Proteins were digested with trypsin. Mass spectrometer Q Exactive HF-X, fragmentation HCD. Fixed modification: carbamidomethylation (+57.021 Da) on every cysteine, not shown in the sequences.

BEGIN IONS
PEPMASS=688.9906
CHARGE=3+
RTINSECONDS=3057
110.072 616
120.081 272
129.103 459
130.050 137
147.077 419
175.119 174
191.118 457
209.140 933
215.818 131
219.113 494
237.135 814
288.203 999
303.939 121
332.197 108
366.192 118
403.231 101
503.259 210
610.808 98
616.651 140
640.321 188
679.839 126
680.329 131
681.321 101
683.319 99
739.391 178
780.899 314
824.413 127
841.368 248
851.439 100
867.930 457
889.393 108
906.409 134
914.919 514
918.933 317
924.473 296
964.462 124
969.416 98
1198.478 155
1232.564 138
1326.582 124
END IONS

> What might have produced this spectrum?
1. HVFGQAVKNDQCYDDIR - confident

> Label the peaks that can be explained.
ion	m/z
y2	288.203
a2	209.140
b2	237.135
H immonium	110.072
y15^2+	914.919
F immonium	120.081
b6	640.321
b7	739.391
y1	175.119
y9	1198.478
y15-17^2+	906.409
y16^2+	964.462
y10	1326.582
b3-18	366.192
b15^2+	889.393
y3	403.231
y5	681.321
parent-17^3+	683.319
y7	969.416